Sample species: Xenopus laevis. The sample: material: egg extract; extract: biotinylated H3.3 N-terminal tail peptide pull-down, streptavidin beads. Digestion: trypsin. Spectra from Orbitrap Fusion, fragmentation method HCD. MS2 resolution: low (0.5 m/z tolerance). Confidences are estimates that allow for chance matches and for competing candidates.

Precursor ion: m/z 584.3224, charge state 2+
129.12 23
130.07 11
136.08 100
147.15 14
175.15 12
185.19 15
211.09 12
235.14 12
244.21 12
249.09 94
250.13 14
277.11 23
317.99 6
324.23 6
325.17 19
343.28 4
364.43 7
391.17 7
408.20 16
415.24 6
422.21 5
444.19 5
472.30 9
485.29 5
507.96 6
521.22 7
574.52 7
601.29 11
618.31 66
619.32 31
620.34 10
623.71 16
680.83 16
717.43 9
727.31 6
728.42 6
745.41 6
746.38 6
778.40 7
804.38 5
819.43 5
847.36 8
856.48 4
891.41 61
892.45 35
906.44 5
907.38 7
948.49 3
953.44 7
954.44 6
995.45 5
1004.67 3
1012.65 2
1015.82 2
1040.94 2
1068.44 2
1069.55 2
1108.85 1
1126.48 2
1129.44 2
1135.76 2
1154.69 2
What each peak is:
y1	147.15
y3	408.20
y4	521.22
y5	618.31
y6	717.43
y7	804.38
y8	891.41
b2	277.11
y1-H2O	129.12
y3-NH3	391.17
y5-NH3	601.29
b8-H2O	856.48
a2	249.09
y5 iso1	619.32
y8 iso1	892.45
Interpretation: YISSVPLNFK, probability 99%
Elemental formula: C56H86N12O15
Calculated mass: 1166.6336 Da
Precursor error: -2.8 ppm
Backbone bonds with an ion: 7 of 9
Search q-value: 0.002